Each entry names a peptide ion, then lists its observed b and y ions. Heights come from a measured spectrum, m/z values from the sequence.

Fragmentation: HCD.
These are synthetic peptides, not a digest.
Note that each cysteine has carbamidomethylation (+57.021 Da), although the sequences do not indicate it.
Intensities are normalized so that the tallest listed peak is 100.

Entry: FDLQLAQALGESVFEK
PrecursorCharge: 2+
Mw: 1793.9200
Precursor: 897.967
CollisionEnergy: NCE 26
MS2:
147.113 7.0 [y1+]
263.103 20.0 [b2+]
376.187 25.0 [b3+]
423.224 25.0 [y3+]
504.245 37.0 [b4+]
609.324 19.0 [y5+]
617.329 29.0 [b5+]
688.366 24.0 [b6+]
738.367 12.0 [y6+]
766.920 5.0 [y14++]
795.388 58.0 [y7+]
887.462 16.0 [b8+]
908.472 47.0 [y8+]
979.509 52.0 [y9+]
1107.568 52.0 [y10+]
1178.605 100.0 [y11+]
1291.689 55.0 [y12+]
1419.748 9.0 [y13+]
END

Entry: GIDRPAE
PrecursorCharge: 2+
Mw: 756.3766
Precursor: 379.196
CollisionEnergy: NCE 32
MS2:
148.060 6.0 [y1+]
171.113 6.0 [b2+]
219.098 2.0 [y2+]
316.150 18.0 [y3+]
442.241 5.0 [b4+]
472.251 26.0 [y4+]
587.278 100.0 [y5+]
610.331 3.0 [b6+]
END

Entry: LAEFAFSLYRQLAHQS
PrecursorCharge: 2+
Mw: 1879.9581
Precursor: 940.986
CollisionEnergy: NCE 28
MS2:
185.128 19.0 [b2+]
234.108 21.0 [y2+]
314.171 41.0 [b3+]
371.167 76.0 [y3+]
442.204 32.0 [y4+]
461.239 12.0 [b4+]
532.277 15.0 [b5+]
555.289 7.0 [y5+]
599.816 1.0 [b10++]
601.817 2.0 [y10++]
663.846 7.0 [b11++]
675.352 6.0 [y11++]
679.345 7.0 [b6+]
683.347 6.0 [y6+]
710.870 7.0 [y12++]
720.388 3.0 [b12++]
755.906 5.0 [b13++]
766.377 4.0 [b7+]
784.404 24.0 [y13++]
824.436 66.0 [b14++]
839.448 14.0 [y7+]
848.926 16.0 [y14++]
879.461 6.0 [b8+]
884.444 10.0 [y15++]
888.465 100.0 [b15++]
1002.512 20.0 [y8+]
1115.596 11.0 [y9+]
1198.625 7.0 [b10+]
1202.628 26.0 [y10+]
1326.684 9.0 [b11+]
1349.696 23.0 [y11+]
1420.733 12.0 [y12+]
1439.768 21.0 [b12+]
1510.805 57.0 [b13+]
1567.802 4.0 [y13+]
1647.864 10.0 [b14+]
END

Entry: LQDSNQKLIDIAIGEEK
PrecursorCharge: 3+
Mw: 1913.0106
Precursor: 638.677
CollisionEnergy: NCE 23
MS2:
147.113 1.6 [y1+]
242.150 27.0 [b2+]
357.177 3.2 [b3+]
407.706 1.6 [b7++]
462.219 12.7 [y4+]
464.248 9.5 [b8++]
520.790 6.3 [b9++]
575.304 14.3 [y5+]
578.304 17.5 [b10++]
634.846 11.1 [b11++]
646.341 20.6 [y6+]
670.364 11.1 [b12++]
726.906 3.2 [b13++]
735.912 4.8 [y13++]
759.425 9.5 [y7+]
814.405 4.8 [b7+]
836.941 100.0 [y15++]
874.452 28.6 [y8+]
900.971 14.3 [y16++]
927.489 7.9 [b8+]
987.536 7.9 [y9+]
1040.573 1.6 [b9+]
1155.600 1.6 [b10+]
END

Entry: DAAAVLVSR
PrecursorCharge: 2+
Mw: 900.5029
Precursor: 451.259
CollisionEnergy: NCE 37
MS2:
175.119 21.0 [y1+]
187.071 100.0 [b2+]
258.108 66.0 [b3+]
262.151 14.0 [y2+]
329.146 20.0 [b4+]
361.219 31.0 [y3+]
428.214 2.0 [b5+]
474.303 71.0 [y4+]
573.372 55.0 [y5+]
644.409 50.0 [y6+]
715.446 31.0 [y7+]
END

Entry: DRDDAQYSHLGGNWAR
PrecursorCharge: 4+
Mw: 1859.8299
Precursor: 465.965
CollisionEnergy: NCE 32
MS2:
175.119 24.0 [y1+]
194.085 1.0 [b3++]
216.621 2.0 [y3++]
246.156 28.0 [y2+]
251.598 4.0 [b4++]
272.135 7.0 [b2+]
287.117 4.0 [b5++]
351.146 1.0 [b6++]
387.162 17.0 [b3+]
430.211 8.0 [y11+++]
432.235 14.0 [y3+]
455.736 26.0 [y8++]
502.189 100.0 [b4+]
544.723 4.0 [b9++]
546.278 2.0 [y4+]
573.226 35.0 [b5+]
580.783 17.0 [y10++]
601.265 2.0 [b10++]
603.300 8.0 [y5+]
629.776 3.0 [b11++]
658.287 4.0 [b12++]
660.321 57.0 [y6+]
701.285 11.0 [b6+]
715.308 3.0 [b13++]
773.405 31.0 [y7+]
910.464 4.0 [y8+]
951.380 3.0 [b8+]
997.496 2.0 [y9+]
END

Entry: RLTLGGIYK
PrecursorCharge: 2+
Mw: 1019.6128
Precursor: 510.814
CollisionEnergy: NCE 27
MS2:
147.113 46.0 [y1+]
299.687 2.0 [b6++]
310.176 55.0 [y2+]
356.229 2.0 [b7++]
371.240 2.0 [b3+]
423.260 2.0 [y3+]
480.282 2.0 [y4+]
484.324 3.0 [b4+]
537.303 5.0 [y5+]
541.346 3.0 [b5+]
598.367 27.0 [b6+]
650.387 2.0 [y6+]
711.451 100.0 [b7+]
751.435 3.0 [y7+]
864.519 4.0 [y8+]
874.515 64.0 [b8+]
END

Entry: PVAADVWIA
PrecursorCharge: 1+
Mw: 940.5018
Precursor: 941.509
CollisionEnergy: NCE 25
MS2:
197.128 5.0 [b2+]
268.166 9.0 [b3+]
339.203 18.0 [b4+]
389.218 2.0 [y3+]
454.230 67.0 [b5+]
553.298 87.0 [b6+]
739.377 100.0 [b7+]
745.388 2.0 [y7+]
852.461 79.0 [b8+]
END

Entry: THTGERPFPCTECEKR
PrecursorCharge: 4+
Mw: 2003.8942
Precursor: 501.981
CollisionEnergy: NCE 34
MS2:
152.111 5.0 [y2++]
175.119 33.0 [y1+]
216.632 2.0 [y3++]
239.114 100.0 [b2+]
296.647 19.0 [y4++]
303.214 36.0 [y2+]
340.162 9.0 [b3+]
341.667 6.0 [b6++]
361.169 4.0 [y5++]
390.193 5.0 [b7++]
411.692 6.0 [y6++]
432.257 23.0 [y3+]
463.728 44.0 [b8++]
491.708 3.0 [y7++]
493.899 3.0 [y11+++]
512.254 8.0 [b9++]
540.234 30.0 [y8++]
555.921 12.0 [y13+++]
589.603 40.0 [y14+++]
592.287 94.0 [y4+]
613.768 3.0 [y9++]
635.289 5.0 [y15+++]
642.793 3.0 [b11++]
662.295 3.0 [y10++]
682.327 2.0 [b6+]
707.314 3.0 [b12++]
721.330 38.0 [y5+]
787.330 3.0 [b13++]
804.867 4.0 [y12++]
822.377 34.0 [y6+]
833.377 14.0 [y13++]
883.901 3.0 [y14++]
982.408 13.0 [y7+]
1079.461 12.0 [y8+]
END

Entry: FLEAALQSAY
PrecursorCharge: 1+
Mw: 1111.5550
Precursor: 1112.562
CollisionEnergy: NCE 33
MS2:
182.081 19.0 [y1+]
253.118 7.0 [y2+]
261.160 49.0 [b2+]
340.150 5.0 [y3+]
390.202 52.0 [b3+]
461.239 59.0 [b4+]
468.209 10.0 [y4+]
532.277 100.0 [b5+]
581.293 4.0 [y5+]
645.361 37.0 [b6+]
773.419 8.0 [b7+]
860.451 5.0 [b8+]
931.488 2.0 [b9+]
END

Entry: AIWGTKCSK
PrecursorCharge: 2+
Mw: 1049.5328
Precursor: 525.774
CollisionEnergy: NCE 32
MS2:
147.113 16.0 [y1+]
185.128 19.0 [b2+]
234.145 4.0 [y2+]
340.673 2.0 [y6++]
371.208 2.0 [b3+]
394.175 18.0 [y3+]
428.229 4.0 [b4+]
433.713 100.0 [y7++]
490.255 11.0 [y8++]
522.270 9.0 [y4+]
529.277 2.0 [b5+]
623.318 13.0 [y5+]
657.372 2.0 [b6+]
680.340 69.0 [y6+]
866.419 83.0 [y7+]
904.435 2.0 [b8+]
END